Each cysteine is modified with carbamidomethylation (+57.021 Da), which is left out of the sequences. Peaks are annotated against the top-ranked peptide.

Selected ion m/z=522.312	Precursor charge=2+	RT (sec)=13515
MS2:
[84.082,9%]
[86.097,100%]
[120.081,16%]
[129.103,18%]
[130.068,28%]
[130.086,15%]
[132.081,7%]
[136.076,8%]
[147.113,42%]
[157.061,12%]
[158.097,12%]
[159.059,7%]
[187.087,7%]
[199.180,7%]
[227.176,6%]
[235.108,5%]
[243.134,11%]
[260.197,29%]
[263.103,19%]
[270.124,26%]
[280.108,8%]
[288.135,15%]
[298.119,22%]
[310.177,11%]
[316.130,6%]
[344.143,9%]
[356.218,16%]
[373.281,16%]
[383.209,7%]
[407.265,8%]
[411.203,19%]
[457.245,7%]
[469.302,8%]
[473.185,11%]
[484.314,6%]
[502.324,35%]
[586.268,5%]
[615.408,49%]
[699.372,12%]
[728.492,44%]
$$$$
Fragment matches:
| m/z | ion |
|---|---|
| 86.097 | L/I immonium |
| 615.408 | y5 |
| 728.492 | y6 |
| 147.113 | y1 |
| 502.324 | y4 |
| 260.197 | y2 |
| 298.119 | b2-H2O |
| 411.203 | b3-H2O |
| 129.103 | y1-H2O |
| 356.218 | int LLE |
| 373.281 | y3 |
| 130.086 | y1-NH3 |
| 288.135 | a2 |
| 243.134 | int LE |
| 84.082 | K-NH3 immonium |
| 469.302 | int LLEL |
| 199.180 | int LL-CO |
| 484.314 | y4-H2O |
| 227.176 | int LL |
| 316.130 | b2 |
Proposed sequence: EWLLELLK
Conf.: 0.99
Chemical formula: C51H82N10O13 | Monoisotopic mass: 1042.6063 Da | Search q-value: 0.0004 | Observed mass: 1042.609 Da | Residues whose order the peaks leave open: E1-W2

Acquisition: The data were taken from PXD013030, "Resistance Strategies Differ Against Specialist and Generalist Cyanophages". Protein cleavage by trypsin. Acquisition: HCD on Q Exactive.